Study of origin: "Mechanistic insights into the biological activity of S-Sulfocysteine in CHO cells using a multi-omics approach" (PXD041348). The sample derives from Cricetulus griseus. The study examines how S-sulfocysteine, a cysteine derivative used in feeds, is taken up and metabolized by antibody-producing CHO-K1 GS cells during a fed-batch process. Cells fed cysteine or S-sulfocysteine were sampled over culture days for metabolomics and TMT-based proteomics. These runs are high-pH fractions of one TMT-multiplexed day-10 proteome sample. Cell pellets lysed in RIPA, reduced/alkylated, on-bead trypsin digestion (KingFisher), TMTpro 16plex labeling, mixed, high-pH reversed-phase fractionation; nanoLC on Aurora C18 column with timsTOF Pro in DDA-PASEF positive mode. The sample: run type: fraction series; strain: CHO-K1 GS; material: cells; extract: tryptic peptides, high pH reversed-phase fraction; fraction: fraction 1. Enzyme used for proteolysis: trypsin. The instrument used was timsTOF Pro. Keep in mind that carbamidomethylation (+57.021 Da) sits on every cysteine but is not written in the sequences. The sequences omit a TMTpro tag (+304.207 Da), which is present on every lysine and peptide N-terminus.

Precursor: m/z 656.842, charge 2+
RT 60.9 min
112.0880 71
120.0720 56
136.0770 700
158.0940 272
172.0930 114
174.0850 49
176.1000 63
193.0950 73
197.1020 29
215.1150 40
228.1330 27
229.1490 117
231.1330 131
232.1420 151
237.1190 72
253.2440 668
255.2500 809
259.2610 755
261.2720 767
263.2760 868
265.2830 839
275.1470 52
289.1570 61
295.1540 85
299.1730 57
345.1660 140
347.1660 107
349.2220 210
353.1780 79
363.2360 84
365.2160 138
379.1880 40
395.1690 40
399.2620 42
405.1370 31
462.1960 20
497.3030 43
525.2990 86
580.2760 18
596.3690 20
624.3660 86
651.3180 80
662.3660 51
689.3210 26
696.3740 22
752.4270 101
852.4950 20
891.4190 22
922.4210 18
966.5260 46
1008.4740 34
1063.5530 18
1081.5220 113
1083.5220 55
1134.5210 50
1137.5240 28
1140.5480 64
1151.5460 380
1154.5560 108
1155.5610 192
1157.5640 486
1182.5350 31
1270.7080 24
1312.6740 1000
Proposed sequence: GYVQVDDGR (0.99)
PTMs: only the fixed ones
Formula: C50[13C]7H90N14[15N]2O19
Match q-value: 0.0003
Neutral mass: 1311.669 Da
Stretches of unproven order: G1-Y2, G8-R9
Ions assigned: 232.1420 is y2, 347.1660 is y3, 462.1960 is y4, 689.3210 is y6, 345.1660 is y6 2+, 525.2990 is b2, 624.3660 is b3, 752.4270 is b4, 966.5260 is b6, 158.0940 is y1-NH3, 215.1150 is y2-NH3, 1063.5530 is b7-H2O, 497.3030 is a2, 596.3690 is a3, 112.0880 is immonium R-NH3, 136.0770 is immonium Y